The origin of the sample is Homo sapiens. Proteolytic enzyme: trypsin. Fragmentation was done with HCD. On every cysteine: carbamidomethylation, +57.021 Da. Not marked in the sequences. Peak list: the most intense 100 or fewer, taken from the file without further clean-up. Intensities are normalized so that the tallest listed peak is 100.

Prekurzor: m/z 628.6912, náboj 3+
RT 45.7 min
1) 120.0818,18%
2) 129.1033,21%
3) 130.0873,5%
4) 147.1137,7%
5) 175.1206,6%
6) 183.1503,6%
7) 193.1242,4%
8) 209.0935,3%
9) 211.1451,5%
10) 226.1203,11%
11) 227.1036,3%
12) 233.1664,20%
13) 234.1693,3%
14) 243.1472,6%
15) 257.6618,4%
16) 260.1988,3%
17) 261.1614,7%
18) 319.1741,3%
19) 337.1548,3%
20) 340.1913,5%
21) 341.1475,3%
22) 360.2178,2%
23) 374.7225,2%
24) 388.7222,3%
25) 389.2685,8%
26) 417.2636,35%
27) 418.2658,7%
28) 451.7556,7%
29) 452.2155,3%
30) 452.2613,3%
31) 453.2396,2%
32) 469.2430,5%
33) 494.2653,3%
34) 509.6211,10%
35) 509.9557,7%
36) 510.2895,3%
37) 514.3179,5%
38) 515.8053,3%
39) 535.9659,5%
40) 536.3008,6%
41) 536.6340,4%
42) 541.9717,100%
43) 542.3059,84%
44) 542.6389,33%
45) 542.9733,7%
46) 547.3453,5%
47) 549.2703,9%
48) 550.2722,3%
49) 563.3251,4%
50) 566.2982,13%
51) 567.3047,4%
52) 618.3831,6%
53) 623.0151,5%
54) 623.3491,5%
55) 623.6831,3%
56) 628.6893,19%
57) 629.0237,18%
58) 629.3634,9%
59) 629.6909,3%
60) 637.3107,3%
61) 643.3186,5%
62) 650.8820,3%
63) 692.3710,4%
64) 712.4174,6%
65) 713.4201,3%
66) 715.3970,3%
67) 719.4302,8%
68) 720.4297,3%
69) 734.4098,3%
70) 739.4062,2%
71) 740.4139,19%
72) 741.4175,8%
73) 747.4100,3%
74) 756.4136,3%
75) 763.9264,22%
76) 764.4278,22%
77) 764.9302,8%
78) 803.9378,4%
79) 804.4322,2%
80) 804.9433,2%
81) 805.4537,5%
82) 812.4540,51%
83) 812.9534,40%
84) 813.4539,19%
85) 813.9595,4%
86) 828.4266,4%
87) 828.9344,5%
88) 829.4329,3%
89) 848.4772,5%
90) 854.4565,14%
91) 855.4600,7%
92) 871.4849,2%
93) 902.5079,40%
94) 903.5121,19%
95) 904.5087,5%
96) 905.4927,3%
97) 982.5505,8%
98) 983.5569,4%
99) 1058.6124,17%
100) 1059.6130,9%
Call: FLPPENKPLETAMLKR
How sure: near certain
PTMs: none | Precursor error: +9.5 ppm | Backbone bonds with an ion: 10 of 15 | From protein: Breast cancer anti-estrogen resistance protein 3 (BCAR3, O75815) | Protein positions: 524-539 | Species: Homo sapiens | Residues whose order the peaks leave open: F1-L2, N6-K7, P8-L9, M13-K15
Fragment assignments:
120.0818,F immonium
175.1206,y1
233.1664,a2
234.1693,a2 isotope
243.1472,b2-H2O
261.1614,b2
340.1913,int. PLE
341.1475,int. PEN
360.2178,y6++
469.2430,int. PENK
509.6211,y13+++
509.9557,y13+++ isotope
510.2895,y13+++ 2nd isotope
541.9717,y14+++
542.3059,y14+++ isotope
542.6389,y14+++ 2nd isotope
542.9733,y14+++ 3rd isotope
547.3453,y4
566.2982,b5-H2O
567.3047,b5-H2O isotope
618.3831,y5
623.0151,parent-NH3+++
623.3491,parent-NH3+++ isotope
623.6831,parent-NH3+++ 2nd isotope
628.6893,parent+++
629.0237,parent+++ isotope
629.3634,parent+++ 2nd isotope
643.3186,int. PLETAM
650.8820,y11++
715.3970,y12++
719.4302,y6
720.4297,y6 isotope
763.9264,y13++
764.4278,y13++ isotope
764.9302,y13++ 2nd isotope
803.9378,y14-NH3++
804.4322,y14-NH3++ isotope
812.4540,y14++
812.9534,y14++ isotope
813.4539,y14++ 2nd isotope
813.9595,y14++ 3rd isotope
848.4772,y7
905.4927,b8-H2O
1058.6124,y9
1059.6130,y9 isotope